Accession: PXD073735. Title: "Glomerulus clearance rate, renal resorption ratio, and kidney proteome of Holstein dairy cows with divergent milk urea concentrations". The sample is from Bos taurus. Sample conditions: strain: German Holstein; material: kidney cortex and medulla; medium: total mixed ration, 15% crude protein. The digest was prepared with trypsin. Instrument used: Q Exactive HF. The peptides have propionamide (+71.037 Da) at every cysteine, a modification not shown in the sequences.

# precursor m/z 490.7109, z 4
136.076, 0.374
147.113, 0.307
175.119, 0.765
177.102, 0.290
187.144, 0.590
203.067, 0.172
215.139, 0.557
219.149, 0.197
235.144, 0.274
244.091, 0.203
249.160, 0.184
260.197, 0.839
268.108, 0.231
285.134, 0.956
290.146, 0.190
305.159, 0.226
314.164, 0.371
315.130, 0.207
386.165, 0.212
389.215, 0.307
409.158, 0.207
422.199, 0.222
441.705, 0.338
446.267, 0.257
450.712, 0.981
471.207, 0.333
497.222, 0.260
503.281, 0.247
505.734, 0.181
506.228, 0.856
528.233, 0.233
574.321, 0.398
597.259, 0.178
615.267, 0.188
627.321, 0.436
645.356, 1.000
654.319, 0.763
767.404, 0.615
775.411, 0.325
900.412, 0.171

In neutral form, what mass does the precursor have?
1958.814 Da, where the mass equals 4 times (m/z − 1.00728).

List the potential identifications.
FHWGSSDDQGSEHTVDR, confident

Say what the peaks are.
{"175.119": "y1", "203.067": "int SD", "244.091": "int DQ", "285.134": "b2", "290.146": "y2", "305.159": "y5-H2O++", "314.164": "y5++", "389.215": "y3", "422.199": "y7++", "441.705": "y8-H2O++", "450.712": "y8++", "505.734": "y9-H2O++", "506.228": "y9-NH3++", "528.233": "b4", "597.259": "b5-H2O", "615.267": "b5", "627.321": "y5", "900.412": "y8"}

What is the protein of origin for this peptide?
Carbonic anhydrase 2 (CA2, P00921), residues 95 to 111.

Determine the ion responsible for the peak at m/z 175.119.
The peak at m/z 175.119 is y1: the last residue (R), charge 1+.

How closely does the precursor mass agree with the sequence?
Taking 490.7109 as the calculated m/z, the error equals +0.1 ppm.